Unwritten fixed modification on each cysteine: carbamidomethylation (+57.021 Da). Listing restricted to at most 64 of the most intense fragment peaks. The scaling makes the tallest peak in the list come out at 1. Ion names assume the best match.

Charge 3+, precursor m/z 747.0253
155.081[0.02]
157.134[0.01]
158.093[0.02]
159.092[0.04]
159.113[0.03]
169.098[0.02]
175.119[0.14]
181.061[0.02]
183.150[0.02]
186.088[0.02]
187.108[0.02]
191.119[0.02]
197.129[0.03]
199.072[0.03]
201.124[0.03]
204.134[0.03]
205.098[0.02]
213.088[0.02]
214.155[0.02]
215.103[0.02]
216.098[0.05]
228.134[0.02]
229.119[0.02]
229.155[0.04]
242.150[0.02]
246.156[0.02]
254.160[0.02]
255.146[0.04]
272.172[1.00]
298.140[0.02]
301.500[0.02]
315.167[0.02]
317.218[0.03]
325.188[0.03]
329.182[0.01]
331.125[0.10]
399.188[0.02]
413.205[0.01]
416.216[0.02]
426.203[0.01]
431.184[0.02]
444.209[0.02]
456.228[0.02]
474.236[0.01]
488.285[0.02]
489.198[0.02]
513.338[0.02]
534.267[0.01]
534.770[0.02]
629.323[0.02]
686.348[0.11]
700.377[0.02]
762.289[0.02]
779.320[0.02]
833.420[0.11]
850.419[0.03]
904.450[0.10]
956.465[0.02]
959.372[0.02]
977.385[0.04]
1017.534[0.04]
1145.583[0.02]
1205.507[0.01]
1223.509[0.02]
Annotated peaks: y1 +R = 175.119, y2 +P = 272.172, y5 +EID = 629.323, y5++ = 315.167, y6 +G = 686.348, y7 +F = 833.420, y8 +A = 904.450, y9 +I = 1017.534, b2 +TN = 216.098, b3 +D = 331.125, b4 +I = 444.209, b7 +DGY = 779.320, y1-NH3 = 158.093, y2-H2O = 254.160, y2-NH3 = 255.146, b2-NH3 = 199.072, b4-H2O = 426.203, b7-NH3 = 762.289, b9-H2O = 977.385, b11-NH3 = 1205.507, a4 = 416.216, internal SV-CO = 159.113, internal SV-H2O = 169.098, internal SV = 187.108, internal DI-CO = 201.124, internal FG = 205.098, internal DP = 213.088, internal QI-CO = 214.155, internal VQ = 228.134, internal DI = 229.119, internal QI = 242.150
Possible peptides:
* TNDIDGYESVQIAFGEIDPR, 0.99
Chemical formula: C97H147N25O36
Intensity explained: 76%
Bonds covered: 11 of 19
Observed mass: 2238.054 Da
Order taken from the database: T1-N2, D5-Y7, E8-Q11, E16-D18

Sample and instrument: The sample is from Streptomyces peucetius subsp. caesius. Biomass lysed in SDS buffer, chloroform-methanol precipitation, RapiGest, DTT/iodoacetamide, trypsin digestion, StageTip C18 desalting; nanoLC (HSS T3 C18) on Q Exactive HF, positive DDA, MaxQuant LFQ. Digested with trypsin. The instrument was Q Exactive HF, and the fragmentation method was HCD.